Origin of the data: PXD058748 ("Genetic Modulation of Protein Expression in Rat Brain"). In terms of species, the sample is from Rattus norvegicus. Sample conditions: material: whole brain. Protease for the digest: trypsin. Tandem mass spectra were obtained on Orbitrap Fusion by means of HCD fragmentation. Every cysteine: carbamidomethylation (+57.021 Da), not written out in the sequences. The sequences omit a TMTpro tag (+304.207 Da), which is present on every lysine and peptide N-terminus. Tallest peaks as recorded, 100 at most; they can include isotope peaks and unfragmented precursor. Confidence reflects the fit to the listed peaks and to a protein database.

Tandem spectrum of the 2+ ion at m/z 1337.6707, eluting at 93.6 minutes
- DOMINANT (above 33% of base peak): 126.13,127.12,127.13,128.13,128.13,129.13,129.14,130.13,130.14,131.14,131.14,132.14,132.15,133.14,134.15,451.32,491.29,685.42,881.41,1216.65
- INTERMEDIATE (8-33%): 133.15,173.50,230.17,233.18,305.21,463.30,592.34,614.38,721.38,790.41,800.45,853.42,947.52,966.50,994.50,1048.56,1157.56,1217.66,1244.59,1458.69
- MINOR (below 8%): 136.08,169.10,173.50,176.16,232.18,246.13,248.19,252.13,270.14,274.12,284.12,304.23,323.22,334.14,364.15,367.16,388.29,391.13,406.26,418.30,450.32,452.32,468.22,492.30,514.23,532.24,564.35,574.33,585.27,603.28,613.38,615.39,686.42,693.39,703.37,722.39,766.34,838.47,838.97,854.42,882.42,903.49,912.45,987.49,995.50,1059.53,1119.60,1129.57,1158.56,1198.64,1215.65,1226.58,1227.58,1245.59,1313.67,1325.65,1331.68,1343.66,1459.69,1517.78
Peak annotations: 451.32 [y1 +K], 614.38 [y2 +Y], 685.42 [y3 +A], 800.45 [y4 +D], 947.52 [y5 +F], 1048.56 [y6 +T], 1119.60 [y7 +A], 1216.65 [y8 +P], 1331.68 [y9 +D], 1517.78 [y11 +SV], 491.29 [b1 +W], 592.34 [b2 +T], 721.38 [b3 +E], 881.41 [b4 +C], 994.50 [b5 +L], 1157.56 [b6 +Y], 1244.59 [b7 +S], 1343.66 [b8 +V], 1458.69 [b9 +D], 1198.64 [y8-H2O], 1313.67 [y9-H2O], 574.33 [b2-H2O], 703.37 [b3-H2O], 1226.58 [b7-H2O], 1325.65 [b8-H2O], 463.30 [a1], 564.35 [a2], 693.39 [a3], 853.42 [a4], 966.50 [a5], 1129.57 [a6], 169.10 [internal PA], 246.13 [internal CL-CO], 252.13 [internal PAT-H2O], 270.14 [internal PAT], 274.12 [internal CL], 284.12 [internal DPA], 334.14 [internal FDA], 364.15 [internal TFD], 391.13 [internal TEC], 532.24 [internal PATFD], 603.28 [internal PATFDA], 136.08 [imm Y], 305.21 [intact tag], 126.13 [reporter ion], 127.12 [reporter ion], 127.13 [reporter ion], 128.13 [reporter ion], 128.13 [reporter ion], 129.13 [reporter ion], 129.14 [reporter ion], 130.13 [reporter ion], 130.14 [reporter ion], 131.14 [reporter ion], 131.14 [reporter ion], 132.14 [reporter ion], 132.15 [reporter ion], 133.14 [reporter ion], 133.15 [reporter ion], 134.15 [reporter ion], 452.32 [y1 isotope], 492.30 [b1 isotope], 615.39 [y2 isotope], 686.42 [y3 isotope], 722.39 [b3 isotope], 854.42 [a4 isotope], 882.42 [b4 isotope], 995.50 [b5 isotope], 1158.56 [b6 isotope], 1217.66 [y8 isotope], 1227.58 [b7-H2O isotope], 1245.59 [b7 isotope], 1459.69 [b9 isotope]
Sequences that fit: {"WTECLYSVDPATFDAYK": "firm, 99%"}
Calculated monoisotopic mass: 2673.3282 Da | Bonds covered: 16 of 16 | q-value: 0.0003 | Protein's organism: Rattus norvegicus | Order taken from the database: none